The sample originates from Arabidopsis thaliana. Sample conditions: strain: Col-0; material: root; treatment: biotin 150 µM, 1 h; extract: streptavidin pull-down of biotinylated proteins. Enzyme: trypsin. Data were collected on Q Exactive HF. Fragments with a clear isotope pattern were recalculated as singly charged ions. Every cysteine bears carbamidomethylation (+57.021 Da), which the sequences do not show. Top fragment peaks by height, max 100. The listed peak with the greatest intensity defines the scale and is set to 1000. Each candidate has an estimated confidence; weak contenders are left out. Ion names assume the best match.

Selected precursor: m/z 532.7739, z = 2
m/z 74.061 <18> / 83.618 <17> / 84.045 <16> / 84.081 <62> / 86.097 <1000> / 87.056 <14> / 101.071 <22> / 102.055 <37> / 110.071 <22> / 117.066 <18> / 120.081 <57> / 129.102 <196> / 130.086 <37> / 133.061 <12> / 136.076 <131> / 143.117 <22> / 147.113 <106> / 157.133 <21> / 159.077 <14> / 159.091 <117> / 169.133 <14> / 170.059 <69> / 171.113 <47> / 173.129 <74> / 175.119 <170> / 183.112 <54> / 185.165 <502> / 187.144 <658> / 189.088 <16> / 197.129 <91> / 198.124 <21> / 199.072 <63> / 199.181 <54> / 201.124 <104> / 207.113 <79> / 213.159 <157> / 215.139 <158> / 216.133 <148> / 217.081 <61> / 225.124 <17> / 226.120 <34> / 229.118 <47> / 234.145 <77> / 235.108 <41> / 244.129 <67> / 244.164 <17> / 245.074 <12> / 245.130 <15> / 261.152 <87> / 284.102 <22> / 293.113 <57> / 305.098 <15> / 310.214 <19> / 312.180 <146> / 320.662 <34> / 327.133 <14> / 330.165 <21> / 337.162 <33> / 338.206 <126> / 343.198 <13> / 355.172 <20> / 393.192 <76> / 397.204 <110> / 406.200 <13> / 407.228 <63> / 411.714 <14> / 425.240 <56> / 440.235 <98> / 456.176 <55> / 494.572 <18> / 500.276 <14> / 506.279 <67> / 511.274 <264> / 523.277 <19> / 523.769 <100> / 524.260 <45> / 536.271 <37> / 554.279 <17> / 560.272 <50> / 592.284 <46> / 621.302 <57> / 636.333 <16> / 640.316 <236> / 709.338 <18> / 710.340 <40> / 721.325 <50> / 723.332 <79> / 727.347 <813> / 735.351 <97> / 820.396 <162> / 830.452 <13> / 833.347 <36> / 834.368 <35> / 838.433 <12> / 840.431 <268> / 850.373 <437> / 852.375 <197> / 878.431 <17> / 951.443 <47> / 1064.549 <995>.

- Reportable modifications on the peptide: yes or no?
  Yes, specifically cyclisation to pyroglutamate on the N-terminus.

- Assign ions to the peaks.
  y1 175.119, y2 312.180, y3 440.235, y4 511.274, y5 640.316, y5++ 320.662, y6 727.347, y7 840.431, b2 225.124, b3 338.206, b4 425.240, b5 554.279, y6-H2O 709.338, y6-H2O++ 355.172, y7-H2O++ 411.714, b2-H2O 207.113, b4-H2O 407.228, b5-H2O 536.271, a1 84.045, a2 197.129, a3 310.214, precursor-H2O++ 523.769, precursor-NH3++ 524.260, precursor 1064.549, int LSE 330.165, int AQH 337.162, imm L/I 86.097, imm Q 101.071, imm E 102.055, imm H 110.071

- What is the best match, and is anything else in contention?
  [-17.0265]-QLLSEAQHR
P(correct): 90%

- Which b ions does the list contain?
  b2, b3, b4 and b5.

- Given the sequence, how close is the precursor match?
  Referenced to the computed m/z of 532.7778, the error is -7.3 ppm.

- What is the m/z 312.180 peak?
  m/z 312.180 is assigned as y2, that is, the last 2 residues (HR), charge 1+.

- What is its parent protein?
  Calmodulin-binding transcription activator 1 (CAMTA1, Q9FY74), residues 20 to 28; it is shared, with other genes numbering 7.